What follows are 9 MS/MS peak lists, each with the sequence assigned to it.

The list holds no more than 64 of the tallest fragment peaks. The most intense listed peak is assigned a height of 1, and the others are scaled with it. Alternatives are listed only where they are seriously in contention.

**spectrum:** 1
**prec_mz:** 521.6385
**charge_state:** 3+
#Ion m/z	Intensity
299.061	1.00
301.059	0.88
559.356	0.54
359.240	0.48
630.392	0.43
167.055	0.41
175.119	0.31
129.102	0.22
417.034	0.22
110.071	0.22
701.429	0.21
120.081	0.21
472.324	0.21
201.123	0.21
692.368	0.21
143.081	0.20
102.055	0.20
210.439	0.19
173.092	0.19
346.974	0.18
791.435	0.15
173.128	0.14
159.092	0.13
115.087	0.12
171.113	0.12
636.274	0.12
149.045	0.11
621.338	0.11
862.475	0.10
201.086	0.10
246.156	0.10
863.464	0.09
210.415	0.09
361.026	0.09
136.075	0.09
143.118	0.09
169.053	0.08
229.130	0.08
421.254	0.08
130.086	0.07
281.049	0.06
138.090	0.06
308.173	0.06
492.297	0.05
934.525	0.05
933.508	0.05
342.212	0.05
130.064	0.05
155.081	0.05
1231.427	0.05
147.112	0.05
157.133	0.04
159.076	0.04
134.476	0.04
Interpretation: AEGIHLAVAAASIIAR
How sure: 99%
Share of listed intensity explained: 41%; Protein: Ribonuclease HIII (rnhC, P94541); Protein positions: 233-248
Marked peaks:
102.06 imm. E
110.07 imm. H
173.09 a2
175.12 y1
201.09 b2
229.13 y2-NH3
246.16 y2
308.17 internal GIH
342.21 y3-NH3
359.24 y3
421.25 internal GIHL
472.32 y4
559.36 y5
621.34 b6
630.39 y6
692.37 b7
701.43 y7
791.44 b8
862.48 b9
933.51 b10

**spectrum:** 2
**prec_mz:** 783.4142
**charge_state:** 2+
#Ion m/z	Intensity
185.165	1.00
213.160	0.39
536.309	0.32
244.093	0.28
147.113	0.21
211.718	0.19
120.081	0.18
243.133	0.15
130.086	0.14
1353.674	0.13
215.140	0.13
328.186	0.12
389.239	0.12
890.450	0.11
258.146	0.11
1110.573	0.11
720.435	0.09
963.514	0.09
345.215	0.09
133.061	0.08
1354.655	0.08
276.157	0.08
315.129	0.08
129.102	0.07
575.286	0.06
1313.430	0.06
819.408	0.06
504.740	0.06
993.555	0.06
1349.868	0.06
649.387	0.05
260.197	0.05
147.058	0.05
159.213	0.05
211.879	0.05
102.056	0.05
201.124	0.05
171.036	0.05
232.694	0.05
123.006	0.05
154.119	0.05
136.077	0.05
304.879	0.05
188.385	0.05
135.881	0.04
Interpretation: VIDQFNEAIFLEK
How sure: 99%
Share of listed intensity explained: 72%; Protein: Uncharacterized protein YfmQ (yfmQ, O06475); Protein positions: 61-73
Marked peaks:
102.06 imm. E
120.08 imm. F
129.10 y1-H2O
130.09 y1-NH3
147.11 y1
185.17 a2
213.16 b2
215.14 internal LE-CO
243.13 internal LE
244.09 internal DQ
258.15 y2-H2O
276.16 y2
315.13 internal NEA
328.19 b3
389.24 y3
536.31 y4
649.39 y5
720.44 y6
963.51 y8
1110.57 y9
1353.67 y11

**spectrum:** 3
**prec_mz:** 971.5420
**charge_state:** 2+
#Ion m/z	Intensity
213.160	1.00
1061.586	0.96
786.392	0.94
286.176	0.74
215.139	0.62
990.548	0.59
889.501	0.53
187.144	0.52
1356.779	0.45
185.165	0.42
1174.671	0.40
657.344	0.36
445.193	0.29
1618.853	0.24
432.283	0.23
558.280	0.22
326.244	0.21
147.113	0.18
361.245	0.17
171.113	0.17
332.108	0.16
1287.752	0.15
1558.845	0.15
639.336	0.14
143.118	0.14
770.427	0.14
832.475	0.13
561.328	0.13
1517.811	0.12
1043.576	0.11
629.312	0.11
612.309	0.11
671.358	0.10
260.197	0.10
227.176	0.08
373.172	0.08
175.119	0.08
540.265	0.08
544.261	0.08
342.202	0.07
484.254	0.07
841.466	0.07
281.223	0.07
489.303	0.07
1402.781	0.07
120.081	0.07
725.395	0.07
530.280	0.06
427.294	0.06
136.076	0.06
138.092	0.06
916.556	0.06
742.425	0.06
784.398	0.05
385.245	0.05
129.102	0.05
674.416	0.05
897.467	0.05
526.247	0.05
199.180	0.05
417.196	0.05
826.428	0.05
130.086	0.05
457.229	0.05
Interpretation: TIAVSDPETIELAIQTLK
How sure: 90%
Share of listed intensity explained: 20%; Protein: Malonyl CoA-acyl carrier protein transacylase (fabD, P71019); Protein positions: 294-311
Marked peaks:
129.10 y1-H2O
130.09 y1-NH3
147.11 y1
187.14 a2
215.14 b2
260.20 y2
286.18 b3
361.25 y3
373.17 internal AVSD
385.25 b4
489.30 y4

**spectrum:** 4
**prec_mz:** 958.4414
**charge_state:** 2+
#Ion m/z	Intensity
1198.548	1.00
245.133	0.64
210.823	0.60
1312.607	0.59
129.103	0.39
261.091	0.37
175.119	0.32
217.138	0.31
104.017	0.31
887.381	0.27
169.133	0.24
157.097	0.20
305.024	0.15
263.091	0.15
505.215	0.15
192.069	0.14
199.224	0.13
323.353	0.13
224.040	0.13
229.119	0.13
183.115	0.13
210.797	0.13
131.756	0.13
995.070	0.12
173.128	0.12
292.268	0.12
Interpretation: IMMEVNPTIAYTMMDR
How sure: 90%
Share of listed intensity explained: 39%; Protein: Flagellar motor switch protein FliM (fliM, P23453); Protein positions: 116-131
Marked peaks:
175.12 y1
217.14 a2
229.12 internal EV
245.13 b2
261.09 internal ME
505.22 b4
887.38 y7
1312.61 y11

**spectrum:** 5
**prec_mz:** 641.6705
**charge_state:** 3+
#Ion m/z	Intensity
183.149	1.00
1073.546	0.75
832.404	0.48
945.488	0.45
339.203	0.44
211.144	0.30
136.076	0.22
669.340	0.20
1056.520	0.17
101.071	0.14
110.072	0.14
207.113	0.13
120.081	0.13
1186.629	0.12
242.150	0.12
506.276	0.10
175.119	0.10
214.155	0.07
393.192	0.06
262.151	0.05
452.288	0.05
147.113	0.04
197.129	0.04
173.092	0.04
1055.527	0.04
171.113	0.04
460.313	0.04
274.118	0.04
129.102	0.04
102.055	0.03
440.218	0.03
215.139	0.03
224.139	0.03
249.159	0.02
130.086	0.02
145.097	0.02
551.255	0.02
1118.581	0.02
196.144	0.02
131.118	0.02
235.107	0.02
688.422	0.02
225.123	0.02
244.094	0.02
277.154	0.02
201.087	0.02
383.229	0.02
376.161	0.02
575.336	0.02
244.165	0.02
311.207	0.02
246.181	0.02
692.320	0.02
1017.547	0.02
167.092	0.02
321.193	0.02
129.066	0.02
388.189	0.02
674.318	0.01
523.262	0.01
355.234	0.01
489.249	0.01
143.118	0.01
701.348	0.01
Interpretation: SFTDQLLTAEEIDTLVK
How sure: 90%
Share of listed intensity explained: 12%; Protein: FMN reductase (NADPH) (nfrA1, P39605); Protein positions: 16-32
Marked peaks:
101.07 imm. Q
102.06 imm. E
120.08 imm. F
129.10 y1-H2O
130.09 y1-NH3
147.11 y1
207.11 a2
235.11 b2
246.18 y2
460.31 y4
575.34 y5
674.32 b6-H2O
688.42 y6
692.32 b6
1017.55 y9
1118.58 y10

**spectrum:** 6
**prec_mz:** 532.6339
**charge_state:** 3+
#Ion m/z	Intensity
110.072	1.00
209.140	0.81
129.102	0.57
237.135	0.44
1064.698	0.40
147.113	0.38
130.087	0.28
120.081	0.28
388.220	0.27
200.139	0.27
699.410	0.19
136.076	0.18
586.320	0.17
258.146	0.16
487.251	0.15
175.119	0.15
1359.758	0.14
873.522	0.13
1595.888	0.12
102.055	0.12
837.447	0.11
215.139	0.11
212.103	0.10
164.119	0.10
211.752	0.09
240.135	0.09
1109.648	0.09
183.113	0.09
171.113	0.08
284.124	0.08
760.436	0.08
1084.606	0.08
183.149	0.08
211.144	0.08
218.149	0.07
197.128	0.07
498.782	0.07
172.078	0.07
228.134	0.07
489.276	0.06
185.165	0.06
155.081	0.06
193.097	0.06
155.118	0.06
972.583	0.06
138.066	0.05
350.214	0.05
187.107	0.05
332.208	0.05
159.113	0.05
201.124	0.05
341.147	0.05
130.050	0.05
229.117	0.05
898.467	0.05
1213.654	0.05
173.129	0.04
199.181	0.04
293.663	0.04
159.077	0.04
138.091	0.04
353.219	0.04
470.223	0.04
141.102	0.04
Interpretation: HVITFRLEIPNEK
How sure: 90%
Share of listed intensity explained: 58%; Protein: Probable inactive metalloprotease YmfF (ymfF, O31764); Protein positions: 88-100
Marked peaks:
102.06 imm. E
110.07 imm. H
120.08 imm. F
129.10 y1-H2O
130.09 y1-NH3
147.11 y1
183.15 internal IP-CO
197.13 internal IT-H2O
209.14 a2
211.14 internal IP
212.10 internal PN
215.14 internal IT
237.14 b2
258.15 y2-H2O
332.21 b3-H2O
341.15 internal PNE
350.21 b3
470.22 y4-NH3
487.25 y4
498.78 b8²⁺
1109.65 b9
1359.76 y11
1595.89 parent

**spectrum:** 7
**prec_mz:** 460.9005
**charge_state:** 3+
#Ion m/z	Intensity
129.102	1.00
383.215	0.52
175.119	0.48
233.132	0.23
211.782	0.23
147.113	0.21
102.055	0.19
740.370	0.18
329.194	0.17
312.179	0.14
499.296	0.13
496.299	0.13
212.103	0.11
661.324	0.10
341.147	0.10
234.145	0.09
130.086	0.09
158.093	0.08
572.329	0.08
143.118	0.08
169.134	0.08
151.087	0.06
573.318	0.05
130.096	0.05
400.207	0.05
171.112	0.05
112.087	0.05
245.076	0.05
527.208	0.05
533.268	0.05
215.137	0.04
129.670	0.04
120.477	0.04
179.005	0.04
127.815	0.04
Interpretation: KTPNEADEIAHR
How sure: 90%
Share of listed intensity explained: 38%; Protein: DEAD-box ATP-dependent RNA helicase CshB (cshB, P54475); Protein positions: 391-402
Marked peaks:
102.06 imm. E
112.09 imm. R-NH3
158.09 y1-NH3
175.12 y1
312.18 y2
341.15 internal PNE
383.22 y3
496.30 y4
527.21 internal PNEAD
740.37 y6

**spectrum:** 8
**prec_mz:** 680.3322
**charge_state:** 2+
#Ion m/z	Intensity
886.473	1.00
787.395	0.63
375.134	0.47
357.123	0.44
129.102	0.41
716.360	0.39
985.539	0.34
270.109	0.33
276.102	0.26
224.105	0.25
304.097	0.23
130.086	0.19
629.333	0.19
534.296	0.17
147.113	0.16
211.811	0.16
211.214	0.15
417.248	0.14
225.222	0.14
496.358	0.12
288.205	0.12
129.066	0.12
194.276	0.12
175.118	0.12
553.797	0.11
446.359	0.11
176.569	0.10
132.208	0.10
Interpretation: EC[+71.0371]AVVASPDEIR
How sure: 90%
Protein: Uncharacterized acyl--CoA ligase YtcI (ytcI, C0SPB0); Protein positions: 445-456
Marked peaks:
175.12 y1
276.10 a2
288.21 y2
304.10 b2
357.12 b3-H2O
375.13 b3
417.25 y3
629.33 y5
716.36 y6
787.40 y7
886.47 y8
985.54 y9

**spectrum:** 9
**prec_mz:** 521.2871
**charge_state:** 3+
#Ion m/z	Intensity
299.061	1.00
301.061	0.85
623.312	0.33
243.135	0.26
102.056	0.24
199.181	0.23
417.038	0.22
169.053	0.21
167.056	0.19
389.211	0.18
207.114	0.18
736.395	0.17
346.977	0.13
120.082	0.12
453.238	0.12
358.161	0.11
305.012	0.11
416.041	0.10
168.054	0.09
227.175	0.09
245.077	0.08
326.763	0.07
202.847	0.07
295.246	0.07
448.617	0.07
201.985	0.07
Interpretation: EDLLLELLSFNQK
How sure: 90%
Share of listed intensity explained: 25%; Protein: Uncharacterized HTH-type transcriptional regulator YcnC (ycnC, P94423); Protein positions: 48-60
Marked peaks:
102.06 a1
120.08 imm. F
245.08 b2
358.16 b3
389.21 y3
453.24 b4-H2O
623.31 y5
736.40 y6

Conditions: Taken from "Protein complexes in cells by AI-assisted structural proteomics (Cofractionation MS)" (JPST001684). The biological material was derived from Bacillus subtilis subsp. subtilis str. 168. The study maps protein–protein interactions in Bacillus subtilis by combining in-cell crosslinking MS, co-fractionation MS and AlphaFold-Multimer structure prediction. In this co-fractionation dataset, lysates of cells crosslinked in vivo with DSSO and of untreated cells (three replicates each) were separated by size exclusion chromatography and fractions analysed by label-free LC-MS/MS to compare co-elution profiles. The protease used was trypsin. Note that the instrument was Q Exactive.